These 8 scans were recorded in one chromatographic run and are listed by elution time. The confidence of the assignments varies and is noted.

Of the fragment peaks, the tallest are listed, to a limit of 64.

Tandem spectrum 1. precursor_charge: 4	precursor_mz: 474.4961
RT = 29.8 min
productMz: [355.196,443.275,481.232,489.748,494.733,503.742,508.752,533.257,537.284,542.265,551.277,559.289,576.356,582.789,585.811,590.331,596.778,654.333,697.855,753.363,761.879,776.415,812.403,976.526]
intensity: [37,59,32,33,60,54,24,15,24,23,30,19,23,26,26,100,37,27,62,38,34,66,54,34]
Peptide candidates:
#1 LGTTQSHH(+57.02)SLWFAQPK | 60%
#2 LGTTQSH(+57.02)HSLWFAQPK | 10%
Too few site-determining ions to place the modification firmly.
Interpreted peaks (best match):
355.196	b4-H2O
494.733	b9-H2O²⁺
503.742	b9²⁺
551.277	b14³⁺
585.811	y9²⁺
590.331	y5
654.333	y10²⁺
697.855	y11²⁺
753.363	b13-H2O²⁺
761.879	y12²⁺
776.415	y6
812.403	y13²⁺
976.526	y8

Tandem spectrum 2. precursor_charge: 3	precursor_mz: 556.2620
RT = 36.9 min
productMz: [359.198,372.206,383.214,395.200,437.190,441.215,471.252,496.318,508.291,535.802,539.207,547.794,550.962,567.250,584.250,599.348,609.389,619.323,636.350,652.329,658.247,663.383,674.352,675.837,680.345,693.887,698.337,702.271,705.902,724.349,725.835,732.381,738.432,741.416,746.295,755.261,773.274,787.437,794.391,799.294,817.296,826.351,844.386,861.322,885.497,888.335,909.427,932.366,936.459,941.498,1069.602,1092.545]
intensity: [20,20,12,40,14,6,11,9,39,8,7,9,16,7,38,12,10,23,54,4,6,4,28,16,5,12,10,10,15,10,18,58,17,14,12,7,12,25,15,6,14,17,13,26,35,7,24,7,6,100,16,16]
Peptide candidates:
#1 TLATDGYDAVQIGYR, carrying an aluminium ion in place of three protons (+23.958 Da) at an undetermined site | 40%
Interpreted peaks:
395.200	y3
508.291	y4
619.323	y5-NH3
636.350	y5
746.295	b7
861.322	b8
932.366	b9

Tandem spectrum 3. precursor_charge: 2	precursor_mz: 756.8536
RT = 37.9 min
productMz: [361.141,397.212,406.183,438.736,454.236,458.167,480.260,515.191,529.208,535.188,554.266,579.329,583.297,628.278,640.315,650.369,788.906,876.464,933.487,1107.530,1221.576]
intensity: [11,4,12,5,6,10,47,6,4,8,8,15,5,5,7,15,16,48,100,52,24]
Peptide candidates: unidentified

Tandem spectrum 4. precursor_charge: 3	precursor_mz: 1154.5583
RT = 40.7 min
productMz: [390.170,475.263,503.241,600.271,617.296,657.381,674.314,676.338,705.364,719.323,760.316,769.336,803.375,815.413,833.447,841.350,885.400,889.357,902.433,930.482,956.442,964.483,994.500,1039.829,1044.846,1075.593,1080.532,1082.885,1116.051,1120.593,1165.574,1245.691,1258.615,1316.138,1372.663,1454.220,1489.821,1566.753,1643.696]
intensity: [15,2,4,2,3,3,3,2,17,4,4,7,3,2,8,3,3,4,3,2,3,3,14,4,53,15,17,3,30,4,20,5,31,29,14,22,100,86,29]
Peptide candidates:
#1 SEIPEYLNGEVAGDYGYDPFGLGK(+57.02)KPENFAK | 35%
Interpreted peaks:
617.296	internal PEYLN
674.314	internal PEYLNG
705.364	y6
719.323	b6
833.447	y7
994.500	y17²⁺
1044.846	y28³⁺
1075.593	y9
1080.532	y19²⁺
1116.051	y20²⁺
1165.574	y21²⁺
1245.691	y11
1258.615	y23²⁺
1489.821	y13
1566.753	y28²⁺

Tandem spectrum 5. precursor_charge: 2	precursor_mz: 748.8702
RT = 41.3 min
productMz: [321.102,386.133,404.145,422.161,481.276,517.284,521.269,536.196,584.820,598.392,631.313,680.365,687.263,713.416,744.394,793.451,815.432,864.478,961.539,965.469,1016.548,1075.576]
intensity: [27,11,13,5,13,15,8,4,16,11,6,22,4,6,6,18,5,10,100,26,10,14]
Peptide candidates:
#1 (+27.99)-YETNPALYGELAK | 80%
#2 YET(+27.99)NPALYGELAK | 5%
Too few site-determining ions to place the modification firmly.
Interpreted peaks (best match):
321.102	b2
404.145	b3-H2O
422.161	b3
481.276	y9²⁺
536.196	b4
631.313	internal PALYGE
680.365	y6
687.263	b6-NH3
793.451	y7
864.478	y8
961.539	y9
1075.576	y10

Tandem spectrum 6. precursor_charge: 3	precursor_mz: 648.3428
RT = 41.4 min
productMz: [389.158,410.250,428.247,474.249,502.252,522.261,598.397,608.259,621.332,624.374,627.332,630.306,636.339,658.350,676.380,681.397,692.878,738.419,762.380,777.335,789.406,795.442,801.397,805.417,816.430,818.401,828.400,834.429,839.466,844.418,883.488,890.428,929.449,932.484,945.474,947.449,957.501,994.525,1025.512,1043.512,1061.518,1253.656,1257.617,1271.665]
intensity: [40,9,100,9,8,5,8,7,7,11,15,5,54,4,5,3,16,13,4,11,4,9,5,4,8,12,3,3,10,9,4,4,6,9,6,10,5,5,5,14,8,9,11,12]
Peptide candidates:
#1 GLANDLPLELTGTPVPPSK with an aluminium ion in place of three protons (+23.958 Da) (unlocalised) | 40%
Interpreted peaks:
428.247	y4
608.259	b6
624.374	y6
818.401	b8
883.488	y9
929.449	b9-H2O
947.449	b9
1043.512	b10-NH3

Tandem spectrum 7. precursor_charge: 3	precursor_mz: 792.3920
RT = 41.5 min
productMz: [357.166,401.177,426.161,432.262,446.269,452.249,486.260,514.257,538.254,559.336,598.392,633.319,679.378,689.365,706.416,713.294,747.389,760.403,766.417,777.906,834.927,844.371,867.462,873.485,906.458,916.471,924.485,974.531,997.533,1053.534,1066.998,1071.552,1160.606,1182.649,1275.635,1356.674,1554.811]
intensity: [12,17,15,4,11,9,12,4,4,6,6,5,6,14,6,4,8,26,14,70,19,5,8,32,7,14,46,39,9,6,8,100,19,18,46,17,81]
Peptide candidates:
#1 LQDWYNPGSMGKQYFLGLEK at M+1 | 90%
Matched intensity: 33%
Interpreted peaks:
446.269	y4
559.336	y5
706.416	y6
777.906	y14²⁺
834.927	y15²⁺
916.471	y16²⁺
997.533	y8
1066.998	y18²⁺
1182.649	y10
1554.811	y14

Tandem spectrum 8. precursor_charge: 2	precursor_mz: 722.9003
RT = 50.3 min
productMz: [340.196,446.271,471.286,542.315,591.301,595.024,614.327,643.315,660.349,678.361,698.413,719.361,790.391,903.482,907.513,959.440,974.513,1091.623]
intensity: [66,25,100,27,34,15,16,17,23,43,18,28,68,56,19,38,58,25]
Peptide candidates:
#1 FAMLGAAGAIAPEIL | 90%
Matched intensity: 58%
Interpreted peaks:
471.286	y4
542.315	y5
591.301	b6
719.361	b8
790.391	b9
903.482	b10
907.513	y10-H2O
974.513	b11

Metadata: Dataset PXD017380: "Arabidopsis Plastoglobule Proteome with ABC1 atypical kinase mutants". The sample was taken from Arabidopsis thaliana. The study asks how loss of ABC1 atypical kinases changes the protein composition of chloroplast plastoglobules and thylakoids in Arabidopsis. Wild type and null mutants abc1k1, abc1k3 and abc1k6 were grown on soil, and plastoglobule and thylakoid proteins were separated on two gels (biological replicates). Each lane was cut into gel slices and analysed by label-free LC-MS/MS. Conditions of this sample: strain: Col-0; time: 2.5 weeks growth; medium: soil, 16 hour photoperiod. Peptides were generated by digestion with trypsin. The peptides were measured on Q Exactive.